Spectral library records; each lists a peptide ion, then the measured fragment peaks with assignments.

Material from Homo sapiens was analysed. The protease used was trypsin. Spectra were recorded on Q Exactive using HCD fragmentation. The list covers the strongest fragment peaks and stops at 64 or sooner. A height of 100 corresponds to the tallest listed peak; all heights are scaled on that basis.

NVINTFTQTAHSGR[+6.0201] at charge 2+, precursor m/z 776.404
127.636 = 12
128.966 = 10
132.801 = 11
186.124 = 83 = a_2
214.119 = 100 = b_2
215.482 = 11
325.191 = 16 = y_3
327.206 = 18 = b_3
462.253 = 16 = y_4
613.299 = 14 = y_11(2+)
634.329 = 11 = y_6
762.387 = 18 = y_7
788.872 = 13
863.438 = 37 = y_8
871.168 = 14
996.273 = 16
1010.508 = 51 = y_9
1111.541 = 44 = y_10
1208.582 = 16 = y_11-NH3
1225.601 = 70 = y_11
1338.683 = 21 = y_12
1385.443 = 14
Assignment confidence: very strong, 99%